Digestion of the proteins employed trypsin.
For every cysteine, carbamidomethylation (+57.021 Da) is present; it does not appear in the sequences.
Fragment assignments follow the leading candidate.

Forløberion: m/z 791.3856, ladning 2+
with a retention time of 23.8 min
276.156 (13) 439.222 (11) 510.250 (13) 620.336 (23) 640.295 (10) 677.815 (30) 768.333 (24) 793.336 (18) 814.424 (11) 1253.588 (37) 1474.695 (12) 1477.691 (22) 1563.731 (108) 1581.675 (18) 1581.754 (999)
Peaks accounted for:
1581.754: precursor
1253.588: y10
677.815: y11++
768.333: y6
276.156: y2
510.250: y4
814.424: b7
439.222: y3
Putative peptide: NLTKDEIEEAYEK, 90%
Mods: none
Molecular formula: C68H108N16O27
Monoisotopic mass: 1580.7570 Da
Precursor error: -0.2 ppm
Bond coverage: 6 of 12
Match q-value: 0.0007
Stretches of unproven order: N1-L2, K4-I7, E12-K13